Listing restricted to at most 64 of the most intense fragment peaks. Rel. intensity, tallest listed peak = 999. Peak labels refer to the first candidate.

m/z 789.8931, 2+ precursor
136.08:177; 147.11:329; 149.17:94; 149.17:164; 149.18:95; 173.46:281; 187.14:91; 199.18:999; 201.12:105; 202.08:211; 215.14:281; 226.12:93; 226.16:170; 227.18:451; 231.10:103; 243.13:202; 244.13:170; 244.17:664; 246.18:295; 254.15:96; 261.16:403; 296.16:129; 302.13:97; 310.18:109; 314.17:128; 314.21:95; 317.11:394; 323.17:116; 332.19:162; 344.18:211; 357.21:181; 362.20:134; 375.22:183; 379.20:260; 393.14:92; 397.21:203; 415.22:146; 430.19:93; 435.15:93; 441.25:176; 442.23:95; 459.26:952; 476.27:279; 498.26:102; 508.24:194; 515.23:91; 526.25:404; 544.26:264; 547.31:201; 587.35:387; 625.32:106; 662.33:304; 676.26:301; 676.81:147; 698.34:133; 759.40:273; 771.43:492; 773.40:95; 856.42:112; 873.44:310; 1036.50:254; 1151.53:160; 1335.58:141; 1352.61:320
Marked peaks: 147.11: y_1; 261.16: y_2; 362.20: y_3; 459.26: y_4; 587.35: y_5; 759.40: y_7; 873.44: y_8; 1036.50: y_9; 1151.53: y_10; 1352.61: y_12; 676.81: y_12++; 227.18: b_2; 314.21: b_3; 244.13: y_2-NH3; 441.25: y_4-H2O; 442.23: y_4-NH3; 856.42: y_8-NH3; 1335.58: y_12-NH3; 526.25: b_5-NH3; 199.18: a_2; 201.12: internal LS; 202.08: internal SN; 226.16: internal KP; 317.11: internal SND; 393.14: internal NDY; 430.19: internal LSND; 136.08: imm Y
Possible peptides: {"LLSNDYNGDKPTNK": 0.99}
Modifications: none
Share of listed intensity explained: 52%
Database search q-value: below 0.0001
Source protein: Rhodanese-like protein (HMPREF0397_1546, D5REB1)
Location: 82-95
Species: Fusobacterium nucleatum
Precursor neutral mass: 1577.772 Da
Stretches of unproven order: G8-D9

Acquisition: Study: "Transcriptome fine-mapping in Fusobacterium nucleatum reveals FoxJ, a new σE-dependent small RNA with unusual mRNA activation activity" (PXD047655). Sample: Fusobacterium nucleatum subsp. nucleatum ATCC 23726. Recorded for this sample: strain: ATCC 23726; material: cells; genome: NZ_CP028109.1. Cleavage enzyme: trypsin. MS/MS on Orbitrap Fusion, fragmentation by HCD.